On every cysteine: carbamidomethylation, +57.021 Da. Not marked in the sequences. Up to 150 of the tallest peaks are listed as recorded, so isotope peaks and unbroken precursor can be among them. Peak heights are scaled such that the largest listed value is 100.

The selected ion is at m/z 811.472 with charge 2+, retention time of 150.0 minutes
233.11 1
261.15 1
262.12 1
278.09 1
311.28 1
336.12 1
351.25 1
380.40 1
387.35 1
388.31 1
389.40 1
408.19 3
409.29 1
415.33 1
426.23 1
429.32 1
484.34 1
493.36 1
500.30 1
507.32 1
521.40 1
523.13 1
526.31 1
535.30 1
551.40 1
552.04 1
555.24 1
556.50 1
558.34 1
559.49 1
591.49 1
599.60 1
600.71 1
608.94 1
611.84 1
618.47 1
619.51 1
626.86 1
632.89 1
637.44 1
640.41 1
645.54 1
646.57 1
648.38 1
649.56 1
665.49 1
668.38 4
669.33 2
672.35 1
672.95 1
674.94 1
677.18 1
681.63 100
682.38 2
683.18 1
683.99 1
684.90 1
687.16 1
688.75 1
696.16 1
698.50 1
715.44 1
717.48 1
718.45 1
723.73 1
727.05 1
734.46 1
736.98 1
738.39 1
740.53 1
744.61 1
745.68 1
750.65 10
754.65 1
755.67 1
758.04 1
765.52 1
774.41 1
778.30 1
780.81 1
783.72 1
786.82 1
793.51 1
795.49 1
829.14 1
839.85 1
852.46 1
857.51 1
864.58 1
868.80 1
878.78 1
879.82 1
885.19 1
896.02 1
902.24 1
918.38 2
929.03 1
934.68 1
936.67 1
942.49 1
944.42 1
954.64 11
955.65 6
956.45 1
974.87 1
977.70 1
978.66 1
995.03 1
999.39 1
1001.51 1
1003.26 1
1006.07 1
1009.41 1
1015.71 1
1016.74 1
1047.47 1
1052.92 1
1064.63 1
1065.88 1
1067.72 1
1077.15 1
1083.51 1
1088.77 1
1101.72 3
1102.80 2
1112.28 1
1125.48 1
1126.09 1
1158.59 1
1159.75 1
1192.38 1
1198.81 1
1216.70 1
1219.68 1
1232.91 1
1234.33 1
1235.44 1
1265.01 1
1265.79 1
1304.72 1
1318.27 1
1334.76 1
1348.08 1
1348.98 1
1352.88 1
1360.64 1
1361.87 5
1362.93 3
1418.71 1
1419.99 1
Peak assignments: y10+ = 954.64; y11+ +F = 1101.72; y13+ +PY = 1361.87; y13++ = 681.63; b5+ = 668.38; b5+ 13C = 669.33; y10+ 13C = 955.65; y11+ 13C = 1102.80; y13+ 13C = 1362.93
Candidate peptides:
1. FIPYFPLVSGLLAGK, 90%
PTMs: none; Chemical formula: C82H124N16O18; Explained intensity: 73%; Cleavages seen: 3 of 14; Protein: Aldo-keto reductase IolS (iolS, P46336); Protein positions: 200-214; Species: Bacillus subtilis; Measured neutral mass: 1620.929 Da; Order not shown by the fragments: F1-I2, P3-Y4, P6-K15

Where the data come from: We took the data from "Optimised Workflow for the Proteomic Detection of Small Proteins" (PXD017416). Sample: Bacillus subtilis subsp. subtilis str. 168. Recorded for this sample: strain: 168 trp+; material: cells; extract: trypsin digest; method: LTQ Orbitrap Elite, CID. Proteins were digested with trypsin. The data were collected using CID fragmentation. Fragment masses are of low resolution, good to about 0.5 m/z.